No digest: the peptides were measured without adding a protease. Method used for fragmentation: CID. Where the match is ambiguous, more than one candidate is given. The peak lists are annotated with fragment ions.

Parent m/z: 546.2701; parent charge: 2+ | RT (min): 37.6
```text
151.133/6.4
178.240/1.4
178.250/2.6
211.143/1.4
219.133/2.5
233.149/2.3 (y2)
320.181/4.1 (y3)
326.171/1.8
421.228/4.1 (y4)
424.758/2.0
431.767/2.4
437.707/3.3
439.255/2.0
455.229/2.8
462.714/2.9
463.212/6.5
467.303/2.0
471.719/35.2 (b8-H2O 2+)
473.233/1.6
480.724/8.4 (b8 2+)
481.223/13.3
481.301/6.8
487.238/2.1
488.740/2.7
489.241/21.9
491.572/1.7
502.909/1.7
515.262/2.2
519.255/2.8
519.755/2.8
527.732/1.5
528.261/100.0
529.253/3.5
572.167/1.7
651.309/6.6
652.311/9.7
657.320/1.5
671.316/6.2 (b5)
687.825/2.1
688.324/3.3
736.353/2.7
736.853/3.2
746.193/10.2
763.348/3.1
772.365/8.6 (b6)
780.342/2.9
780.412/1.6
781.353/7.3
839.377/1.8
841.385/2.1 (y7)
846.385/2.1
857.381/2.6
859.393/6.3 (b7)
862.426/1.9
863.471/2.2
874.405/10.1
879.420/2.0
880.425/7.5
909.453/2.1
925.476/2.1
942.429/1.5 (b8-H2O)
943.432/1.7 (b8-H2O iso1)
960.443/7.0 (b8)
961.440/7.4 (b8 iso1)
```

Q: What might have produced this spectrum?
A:
#1 HLQEYTSTL	0.95